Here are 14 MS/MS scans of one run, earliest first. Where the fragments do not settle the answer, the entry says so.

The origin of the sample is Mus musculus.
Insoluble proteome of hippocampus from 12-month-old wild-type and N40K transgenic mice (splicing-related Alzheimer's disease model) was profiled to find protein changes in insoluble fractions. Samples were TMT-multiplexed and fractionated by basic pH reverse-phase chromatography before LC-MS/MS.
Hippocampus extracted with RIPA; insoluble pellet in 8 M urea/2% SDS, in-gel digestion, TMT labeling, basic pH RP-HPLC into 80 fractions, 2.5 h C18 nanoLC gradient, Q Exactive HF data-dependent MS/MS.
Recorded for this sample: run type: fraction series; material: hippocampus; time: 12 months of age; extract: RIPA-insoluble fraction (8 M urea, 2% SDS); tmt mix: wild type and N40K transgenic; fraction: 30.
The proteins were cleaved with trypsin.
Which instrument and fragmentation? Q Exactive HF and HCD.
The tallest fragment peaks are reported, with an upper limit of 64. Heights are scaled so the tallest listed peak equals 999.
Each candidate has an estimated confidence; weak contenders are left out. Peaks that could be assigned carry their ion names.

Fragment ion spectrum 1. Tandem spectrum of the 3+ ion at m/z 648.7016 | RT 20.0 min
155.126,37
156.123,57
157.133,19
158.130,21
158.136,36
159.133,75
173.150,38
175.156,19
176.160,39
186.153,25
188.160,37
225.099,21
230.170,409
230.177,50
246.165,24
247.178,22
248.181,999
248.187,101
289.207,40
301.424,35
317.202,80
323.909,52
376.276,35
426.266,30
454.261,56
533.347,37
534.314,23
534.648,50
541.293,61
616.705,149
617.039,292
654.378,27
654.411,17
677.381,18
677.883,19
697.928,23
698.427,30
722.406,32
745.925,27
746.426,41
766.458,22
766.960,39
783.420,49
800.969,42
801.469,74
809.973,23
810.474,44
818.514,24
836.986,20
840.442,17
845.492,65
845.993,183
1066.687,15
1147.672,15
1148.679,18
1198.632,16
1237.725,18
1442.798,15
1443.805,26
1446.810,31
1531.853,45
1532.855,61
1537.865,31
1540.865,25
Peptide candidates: not identified

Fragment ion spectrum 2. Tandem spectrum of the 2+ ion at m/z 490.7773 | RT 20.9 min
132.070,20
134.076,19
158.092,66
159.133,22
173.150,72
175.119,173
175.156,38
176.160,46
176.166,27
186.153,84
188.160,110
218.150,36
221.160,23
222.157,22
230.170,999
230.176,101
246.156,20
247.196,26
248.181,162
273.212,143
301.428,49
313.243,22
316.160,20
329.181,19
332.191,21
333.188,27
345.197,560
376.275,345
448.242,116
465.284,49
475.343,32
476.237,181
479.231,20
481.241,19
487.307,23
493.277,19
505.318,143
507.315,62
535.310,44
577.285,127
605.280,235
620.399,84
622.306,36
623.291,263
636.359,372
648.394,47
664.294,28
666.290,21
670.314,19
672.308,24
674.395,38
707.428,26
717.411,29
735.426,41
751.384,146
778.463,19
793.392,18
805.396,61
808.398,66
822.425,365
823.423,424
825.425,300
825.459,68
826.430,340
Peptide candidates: not identified

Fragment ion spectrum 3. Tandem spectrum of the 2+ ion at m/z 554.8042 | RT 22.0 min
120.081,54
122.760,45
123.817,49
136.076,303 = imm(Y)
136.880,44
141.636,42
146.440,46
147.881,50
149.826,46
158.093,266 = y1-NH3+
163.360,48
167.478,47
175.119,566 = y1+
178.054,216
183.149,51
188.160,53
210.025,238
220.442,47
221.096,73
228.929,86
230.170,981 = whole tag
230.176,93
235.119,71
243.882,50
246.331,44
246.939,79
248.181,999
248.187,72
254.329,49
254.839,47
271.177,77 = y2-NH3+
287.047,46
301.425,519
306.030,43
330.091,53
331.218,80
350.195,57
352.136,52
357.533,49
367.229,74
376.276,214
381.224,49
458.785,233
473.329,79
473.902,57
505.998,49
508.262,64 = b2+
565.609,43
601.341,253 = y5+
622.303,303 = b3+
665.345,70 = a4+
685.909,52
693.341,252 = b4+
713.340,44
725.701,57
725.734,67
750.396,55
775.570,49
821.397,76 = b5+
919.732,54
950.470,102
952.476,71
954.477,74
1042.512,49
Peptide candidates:
1. [+229.1629]-YDNAQLR | 75%

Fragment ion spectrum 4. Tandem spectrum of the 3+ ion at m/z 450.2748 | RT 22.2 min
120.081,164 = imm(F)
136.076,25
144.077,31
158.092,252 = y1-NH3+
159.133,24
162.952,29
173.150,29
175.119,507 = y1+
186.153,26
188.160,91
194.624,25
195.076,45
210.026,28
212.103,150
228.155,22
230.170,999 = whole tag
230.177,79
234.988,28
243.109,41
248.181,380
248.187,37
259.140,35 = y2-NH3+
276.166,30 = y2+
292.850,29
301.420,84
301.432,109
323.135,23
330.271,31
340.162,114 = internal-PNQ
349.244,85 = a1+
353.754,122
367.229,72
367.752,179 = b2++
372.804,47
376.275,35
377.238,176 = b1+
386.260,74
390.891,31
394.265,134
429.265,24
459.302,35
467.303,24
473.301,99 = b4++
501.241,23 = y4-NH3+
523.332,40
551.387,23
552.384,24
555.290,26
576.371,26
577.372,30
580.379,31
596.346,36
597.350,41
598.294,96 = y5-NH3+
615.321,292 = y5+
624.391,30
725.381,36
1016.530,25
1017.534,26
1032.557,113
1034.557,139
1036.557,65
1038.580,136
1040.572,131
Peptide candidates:
1. [+229.1629]-FK[+229.1629]PNQTR | 80%

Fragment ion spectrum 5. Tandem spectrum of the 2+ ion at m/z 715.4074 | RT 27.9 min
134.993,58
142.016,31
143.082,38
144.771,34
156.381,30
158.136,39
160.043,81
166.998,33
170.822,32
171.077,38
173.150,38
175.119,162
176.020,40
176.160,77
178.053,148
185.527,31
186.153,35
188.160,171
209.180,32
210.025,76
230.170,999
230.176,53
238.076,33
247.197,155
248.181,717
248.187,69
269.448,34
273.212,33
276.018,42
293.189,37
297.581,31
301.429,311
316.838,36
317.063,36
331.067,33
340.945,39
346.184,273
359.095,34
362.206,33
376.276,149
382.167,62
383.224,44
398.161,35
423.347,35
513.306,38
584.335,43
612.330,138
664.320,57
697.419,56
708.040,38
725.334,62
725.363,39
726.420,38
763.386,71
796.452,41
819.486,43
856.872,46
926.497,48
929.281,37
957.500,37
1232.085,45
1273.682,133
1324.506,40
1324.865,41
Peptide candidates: no confident match

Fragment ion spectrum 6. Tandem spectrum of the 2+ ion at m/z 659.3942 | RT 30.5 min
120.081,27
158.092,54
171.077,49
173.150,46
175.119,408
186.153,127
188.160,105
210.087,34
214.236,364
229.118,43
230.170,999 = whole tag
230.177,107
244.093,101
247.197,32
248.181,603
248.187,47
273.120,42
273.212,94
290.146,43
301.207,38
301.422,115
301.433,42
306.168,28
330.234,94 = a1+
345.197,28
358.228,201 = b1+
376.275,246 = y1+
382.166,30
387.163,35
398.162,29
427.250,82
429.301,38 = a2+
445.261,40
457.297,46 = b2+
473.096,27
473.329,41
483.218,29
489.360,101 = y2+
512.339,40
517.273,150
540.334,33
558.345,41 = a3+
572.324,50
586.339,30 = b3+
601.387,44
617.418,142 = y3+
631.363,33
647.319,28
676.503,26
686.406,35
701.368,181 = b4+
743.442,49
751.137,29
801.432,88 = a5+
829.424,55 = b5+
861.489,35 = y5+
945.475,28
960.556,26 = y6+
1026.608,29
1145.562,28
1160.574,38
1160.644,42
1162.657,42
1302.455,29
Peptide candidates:
1. [+229.1629]-QVEDQIK[+229.1629] | 80%

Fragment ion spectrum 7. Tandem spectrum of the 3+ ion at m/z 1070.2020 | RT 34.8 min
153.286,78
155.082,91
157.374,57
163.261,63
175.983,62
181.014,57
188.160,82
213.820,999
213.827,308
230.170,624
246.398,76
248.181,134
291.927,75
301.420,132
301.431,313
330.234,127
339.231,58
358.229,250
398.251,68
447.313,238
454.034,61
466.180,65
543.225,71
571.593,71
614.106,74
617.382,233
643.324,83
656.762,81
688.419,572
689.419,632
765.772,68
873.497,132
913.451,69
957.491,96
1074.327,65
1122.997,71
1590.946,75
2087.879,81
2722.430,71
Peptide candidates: no reliable match

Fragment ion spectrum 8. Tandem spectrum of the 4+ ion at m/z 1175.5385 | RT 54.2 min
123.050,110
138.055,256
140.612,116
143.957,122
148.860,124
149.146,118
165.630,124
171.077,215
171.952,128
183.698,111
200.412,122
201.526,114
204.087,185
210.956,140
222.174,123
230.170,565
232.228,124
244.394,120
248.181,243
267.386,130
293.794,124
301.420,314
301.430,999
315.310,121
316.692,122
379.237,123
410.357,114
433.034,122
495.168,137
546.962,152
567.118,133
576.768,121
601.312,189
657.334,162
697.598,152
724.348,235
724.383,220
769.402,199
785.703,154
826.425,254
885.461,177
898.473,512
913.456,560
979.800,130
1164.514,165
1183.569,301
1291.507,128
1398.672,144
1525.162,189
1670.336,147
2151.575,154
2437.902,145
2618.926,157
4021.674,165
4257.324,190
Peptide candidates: no peptide assigned

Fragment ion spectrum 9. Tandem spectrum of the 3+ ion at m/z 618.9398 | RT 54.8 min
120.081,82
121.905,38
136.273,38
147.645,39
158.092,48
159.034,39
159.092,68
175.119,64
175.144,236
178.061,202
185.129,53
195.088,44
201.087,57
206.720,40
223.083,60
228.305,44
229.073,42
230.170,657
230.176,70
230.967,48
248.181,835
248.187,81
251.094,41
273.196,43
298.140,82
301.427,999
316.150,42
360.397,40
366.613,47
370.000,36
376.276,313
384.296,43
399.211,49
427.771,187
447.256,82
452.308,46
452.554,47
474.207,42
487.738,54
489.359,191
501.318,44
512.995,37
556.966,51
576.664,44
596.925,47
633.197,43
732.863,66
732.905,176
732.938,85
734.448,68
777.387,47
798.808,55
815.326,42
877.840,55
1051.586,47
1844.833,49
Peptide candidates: unknown

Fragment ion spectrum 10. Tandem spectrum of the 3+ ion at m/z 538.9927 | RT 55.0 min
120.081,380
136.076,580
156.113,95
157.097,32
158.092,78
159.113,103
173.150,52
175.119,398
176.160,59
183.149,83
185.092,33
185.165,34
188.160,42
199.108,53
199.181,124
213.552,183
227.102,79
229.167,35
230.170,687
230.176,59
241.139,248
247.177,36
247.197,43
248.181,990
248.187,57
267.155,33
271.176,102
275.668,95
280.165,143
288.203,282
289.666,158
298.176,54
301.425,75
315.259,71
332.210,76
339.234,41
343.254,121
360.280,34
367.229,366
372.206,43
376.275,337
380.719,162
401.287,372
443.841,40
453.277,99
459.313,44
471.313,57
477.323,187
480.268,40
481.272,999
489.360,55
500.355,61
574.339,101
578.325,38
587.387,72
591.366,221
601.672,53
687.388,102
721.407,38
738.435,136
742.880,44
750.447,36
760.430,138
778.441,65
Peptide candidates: unassigned

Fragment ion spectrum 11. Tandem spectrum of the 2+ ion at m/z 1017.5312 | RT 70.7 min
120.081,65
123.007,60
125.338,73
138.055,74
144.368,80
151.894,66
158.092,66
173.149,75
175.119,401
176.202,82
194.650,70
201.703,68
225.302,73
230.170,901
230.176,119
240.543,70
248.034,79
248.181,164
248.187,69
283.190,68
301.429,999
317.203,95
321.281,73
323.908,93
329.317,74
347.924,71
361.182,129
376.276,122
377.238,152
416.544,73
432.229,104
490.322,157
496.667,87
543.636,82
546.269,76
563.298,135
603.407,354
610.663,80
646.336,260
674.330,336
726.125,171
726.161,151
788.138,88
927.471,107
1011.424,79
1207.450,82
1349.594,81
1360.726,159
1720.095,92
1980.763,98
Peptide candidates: no reliable match

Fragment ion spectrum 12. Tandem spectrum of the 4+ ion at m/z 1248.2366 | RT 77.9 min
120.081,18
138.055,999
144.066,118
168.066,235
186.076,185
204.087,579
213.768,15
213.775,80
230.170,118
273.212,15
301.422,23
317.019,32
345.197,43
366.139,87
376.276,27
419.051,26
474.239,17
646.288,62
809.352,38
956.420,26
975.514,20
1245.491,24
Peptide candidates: not identified

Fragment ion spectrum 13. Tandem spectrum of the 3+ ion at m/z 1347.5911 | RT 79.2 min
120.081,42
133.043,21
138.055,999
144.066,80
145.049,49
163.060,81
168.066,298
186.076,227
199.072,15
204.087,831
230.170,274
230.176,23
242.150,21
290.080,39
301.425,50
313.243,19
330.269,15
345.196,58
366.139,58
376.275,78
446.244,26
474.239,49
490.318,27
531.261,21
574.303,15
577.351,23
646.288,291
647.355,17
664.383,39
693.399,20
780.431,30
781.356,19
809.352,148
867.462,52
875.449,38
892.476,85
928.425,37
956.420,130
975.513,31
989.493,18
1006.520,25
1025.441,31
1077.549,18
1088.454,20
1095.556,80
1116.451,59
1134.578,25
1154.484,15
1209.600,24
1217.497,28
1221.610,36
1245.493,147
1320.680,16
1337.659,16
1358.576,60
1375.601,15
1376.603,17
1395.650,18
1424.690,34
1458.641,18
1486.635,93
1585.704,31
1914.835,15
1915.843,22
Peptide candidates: none found

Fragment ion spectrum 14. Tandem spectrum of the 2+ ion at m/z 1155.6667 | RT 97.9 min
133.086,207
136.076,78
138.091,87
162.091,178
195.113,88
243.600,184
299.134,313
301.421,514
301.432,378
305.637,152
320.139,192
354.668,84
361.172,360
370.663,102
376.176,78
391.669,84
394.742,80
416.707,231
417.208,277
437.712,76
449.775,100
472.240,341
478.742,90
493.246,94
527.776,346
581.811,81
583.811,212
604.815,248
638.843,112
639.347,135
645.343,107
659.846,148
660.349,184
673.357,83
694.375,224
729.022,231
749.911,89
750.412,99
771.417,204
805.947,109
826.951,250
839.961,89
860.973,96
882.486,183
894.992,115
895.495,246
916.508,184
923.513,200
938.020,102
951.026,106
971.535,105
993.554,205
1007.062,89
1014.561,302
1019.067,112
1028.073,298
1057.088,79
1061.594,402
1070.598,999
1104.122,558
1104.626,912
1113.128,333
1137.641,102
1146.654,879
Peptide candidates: no reliable match